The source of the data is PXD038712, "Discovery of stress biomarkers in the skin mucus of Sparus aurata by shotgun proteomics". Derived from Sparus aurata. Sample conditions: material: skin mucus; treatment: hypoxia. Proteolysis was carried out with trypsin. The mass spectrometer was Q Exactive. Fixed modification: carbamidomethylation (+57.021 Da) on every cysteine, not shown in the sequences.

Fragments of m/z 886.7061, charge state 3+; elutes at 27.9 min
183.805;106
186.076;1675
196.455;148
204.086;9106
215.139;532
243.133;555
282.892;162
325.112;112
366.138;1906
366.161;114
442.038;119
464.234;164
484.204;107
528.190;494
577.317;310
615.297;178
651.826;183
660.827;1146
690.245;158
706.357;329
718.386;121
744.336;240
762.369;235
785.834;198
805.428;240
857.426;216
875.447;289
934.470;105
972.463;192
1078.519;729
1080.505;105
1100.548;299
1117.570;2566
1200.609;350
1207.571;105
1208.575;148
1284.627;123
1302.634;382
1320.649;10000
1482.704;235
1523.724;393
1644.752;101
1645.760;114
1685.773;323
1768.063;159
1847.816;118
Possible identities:
  LEGSEVELN[Glycan:HexNAc2Hex7]K (confidence 0.90)
Calculated monoisotopic mass: 2657.0948 Da
Explained intensity: 84%
From protein: VWFD domain-containing protein (A0A671UB16)
Protein positions: 94-103
Precursor neutral mass: 2657.096 Da
Ions assigned: 875.447 = y8, 243.133 = b2, 615.297 = b6, 744.336 = b7, 857.426 = b8, 215.139 = a2, 186.076 = HexNAc-H2O oxonium, 204.086 = HexNAc oxonium, 366.138 = HexHexNAc oxonium, 528.190 = Hex2HexNAc oxonium, 660.827 = Y1^2, 762.369 = Y2^2, 1117.570 = Y0, 1320.649 = Y1, 1523.724 = Y2, 1685.773 = Y3, 1847.816 = Y4